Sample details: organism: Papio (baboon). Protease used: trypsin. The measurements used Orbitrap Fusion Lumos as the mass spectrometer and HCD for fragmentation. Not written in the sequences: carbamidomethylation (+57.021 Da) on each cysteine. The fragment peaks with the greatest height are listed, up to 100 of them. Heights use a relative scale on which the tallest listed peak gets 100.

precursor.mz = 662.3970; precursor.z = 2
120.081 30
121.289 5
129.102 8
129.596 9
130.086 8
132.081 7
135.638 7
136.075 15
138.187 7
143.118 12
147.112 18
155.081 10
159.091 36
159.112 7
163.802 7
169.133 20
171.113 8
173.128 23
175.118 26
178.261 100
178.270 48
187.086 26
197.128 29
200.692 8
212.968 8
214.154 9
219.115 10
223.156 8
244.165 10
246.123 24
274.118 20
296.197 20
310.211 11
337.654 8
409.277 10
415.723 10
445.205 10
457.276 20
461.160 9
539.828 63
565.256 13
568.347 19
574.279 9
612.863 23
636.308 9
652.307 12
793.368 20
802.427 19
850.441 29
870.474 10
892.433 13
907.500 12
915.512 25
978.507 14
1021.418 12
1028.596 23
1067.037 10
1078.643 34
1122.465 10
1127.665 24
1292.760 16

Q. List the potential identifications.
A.
* VPVLLEEQGIVK (prob. 0.99)

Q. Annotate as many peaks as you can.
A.
- y_1-H2O, 129.102
- y_1-NH3, 130.086
- y_1, 147.112
- a_2, 169.133
- b_2, 197.128
- b_3, 296.197
- int. PVL, 310.211
- b_4, 409.277
- y_11^2, 612.863
- y_7, 802.427
- y_8, 915.512
- y_9, 1028.596
- y_10, 1127.665